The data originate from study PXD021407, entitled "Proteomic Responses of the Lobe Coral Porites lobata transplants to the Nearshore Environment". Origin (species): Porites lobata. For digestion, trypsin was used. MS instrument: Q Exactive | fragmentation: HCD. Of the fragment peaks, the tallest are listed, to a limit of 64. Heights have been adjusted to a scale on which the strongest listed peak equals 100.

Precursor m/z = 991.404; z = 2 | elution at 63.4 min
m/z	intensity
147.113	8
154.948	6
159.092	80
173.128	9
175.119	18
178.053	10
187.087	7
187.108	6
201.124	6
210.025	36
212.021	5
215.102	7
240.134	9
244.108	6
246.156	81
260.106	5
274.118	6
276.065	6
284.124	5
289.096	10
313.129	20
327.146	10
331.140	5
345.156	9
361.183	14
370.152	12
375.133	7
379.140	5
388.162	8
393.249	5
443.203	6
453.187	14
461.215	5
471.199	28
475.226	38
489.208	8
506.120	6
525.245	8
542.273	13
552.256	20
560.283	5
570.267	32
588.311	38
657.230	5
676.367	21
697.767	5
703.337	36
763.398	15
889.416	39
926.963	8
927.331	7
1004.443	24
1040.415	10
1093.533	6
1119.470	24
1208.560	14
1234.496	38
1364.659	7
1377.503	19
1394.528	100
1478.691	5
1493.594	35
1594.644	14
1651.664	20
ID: GSWGTVC[+57.0215]DDDWDINDAR (0.99)
Chemical formula: C82H116N24O32S | Theoretical neutral mass: 1980.7908 Da | Cleavages seen: 14 of 16 | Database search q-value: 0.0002 | Measured neutral mass: 1980.793 Da | Order not fixed by the main ion series: G1-W3
Fragment ions: y1 175.119, y2 246.156, y3 361.183, y4 475.226, y5 588.311, y6 703.337, y7 889.416, y8 1004.443, y9 1119.470, y10 1234.496, y11 1394.528, y11++ 697.767, y12 1493.594, y13 1594.644, y14 1651.664, b3 331.140, b4 388.162, b5 489.208, y11-NH3 1377.503, b3-H2O 313.129, b4-H2O 370.152, b5-H2O 471.199, b6-H2O 570.267, a5 461.215, int TV-CO 173.128, int TV 201.124, int WG 244.108, int VC[+57.0215] 260.106, int SW 274.118, int C[+57.0215]D 276.065, int WGT-H2O 327.146, int WGT 345.156, int VC[+57.0215]D 375.133, int C[+57.0215]DDD 506.120, Imm-W 159.092